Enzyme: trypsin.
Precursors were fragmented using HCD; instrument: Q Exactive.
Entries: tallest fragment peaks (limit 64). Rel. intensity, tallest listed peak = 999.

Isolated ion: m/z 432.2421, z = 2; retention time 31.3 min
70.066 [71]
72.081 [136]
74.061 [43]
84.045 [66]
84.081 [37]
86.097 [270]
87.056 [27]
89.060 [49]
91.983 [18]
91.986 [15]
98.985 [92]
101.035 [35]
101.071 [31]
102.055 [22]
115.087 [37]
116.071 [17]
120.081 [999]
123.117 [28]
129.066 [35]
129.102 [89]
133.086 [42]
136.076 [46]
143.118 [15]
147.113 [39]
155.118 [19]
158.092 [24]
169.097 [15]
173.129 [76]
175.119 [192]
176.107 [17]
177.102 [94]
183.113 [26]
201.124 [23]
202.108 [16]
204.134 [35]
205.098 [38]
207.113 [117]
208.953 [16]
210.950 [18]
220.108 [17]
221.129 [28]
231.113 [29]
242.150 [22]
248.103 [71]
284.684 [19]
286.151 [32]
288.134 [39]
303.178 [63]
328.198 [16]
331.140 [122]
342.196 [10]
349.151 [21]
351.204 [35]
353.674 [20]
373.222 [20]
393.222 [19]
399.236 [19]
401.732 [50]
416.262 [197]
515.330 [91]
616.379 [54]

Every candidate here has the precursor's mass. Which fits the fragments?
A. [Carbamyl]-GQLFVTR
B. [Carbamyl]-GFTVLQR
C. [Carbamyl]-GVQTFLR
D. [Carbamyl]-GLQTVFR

Choice B ([Carbamyl]-GFTVLQR).

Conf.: 85%
Peaks accounted for:
  72.081 imm V
  74.061 imm T
  84.045 imm Q-NH3
  86.097 imm L/I
  101.035 b1
  101.071 imm Q
  120.081 imm F
  158.092 y1-NH3
  173.129 TV-CO internal
  175.119 y1
  183.113 TV-H2O internal
  201.124 TV internal
  220.108 a2
  242.150 LQ internal
  248.103 b2
  286.151 y2-NH3
  303.178 y2
  331.140 b3-H2O
  349.151 b3
  373.222 y6-H2O++
  399.236 y3-NH3
  416.262 y3
  515.330 y4
  616.379 y5